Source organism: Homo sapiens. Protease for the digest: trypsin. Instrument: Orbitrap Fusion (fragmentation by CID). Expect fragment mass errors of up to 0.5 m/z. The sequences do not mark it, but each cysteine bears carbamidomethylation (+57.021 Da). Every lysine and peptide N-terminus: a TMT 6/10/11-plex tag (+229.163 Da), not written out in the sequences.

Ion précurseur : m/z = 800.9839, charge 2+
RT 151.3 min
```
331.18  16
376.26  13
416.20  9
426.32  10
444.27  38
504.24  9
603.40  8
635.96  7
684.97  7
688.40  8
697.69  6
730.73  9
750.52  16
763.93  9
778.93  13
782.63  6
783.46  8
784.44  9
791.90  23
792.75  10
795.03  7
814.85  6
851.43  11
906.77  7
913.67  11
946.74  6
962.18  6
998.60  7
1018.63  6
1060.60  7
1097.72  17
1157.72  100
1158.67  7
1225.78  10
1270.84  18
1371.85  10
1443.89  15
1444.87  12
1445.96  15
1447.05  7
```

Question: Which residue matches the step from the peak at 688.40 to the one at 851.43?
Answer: A difference of 163.03 is observed; it matches tyrosine (Y), residue mass 163.06.

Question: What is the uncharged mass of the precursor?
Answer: That works out to 1599.953 Da: (m/z − 1.00728) × 2.

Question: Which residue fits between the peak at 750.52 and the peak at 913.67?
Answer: Peak-to-peak difference 163.15; matches tyrosine (Y), residue mass 163.06.

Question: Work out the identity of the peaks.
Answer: 331.18 -> b(1); 376.26 -> y(1); 416.20 -> a(2); 426.32 -> b(2)-H2O; 444.27 -> b(2); 504.24 -> y(2); 603.40 -> y(3); 635.96 -> y(8)^2; 688.40 -> b(4); 750.52 -> y(4); 791.90 -> precursor-H2O^2; 851.43 -> b(5); 913.67 -> y(5); 998.60 -> b(6); 1060.60 -> y(6); 1097.72 -> b(7); 1157.72 -> y(7); 1158.67 -> y(7) M+1; 1225.78 -> b(8); 1270.84 -> y(8)

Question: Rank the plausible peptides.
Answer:
1) TLPFYFVQK (90%)

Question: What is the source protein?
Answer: Protein mono-ADP-ribosyltransferase PARP12 (PARP12, Q9H0J9), residues 520 to 528.

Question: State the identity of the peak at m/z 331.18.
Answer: m/z 331.18, ion b(1), the first residue (T), charge 1+.

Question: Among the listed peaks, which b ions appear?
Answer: b1, b2, b4, b5, b6, b7 and b8.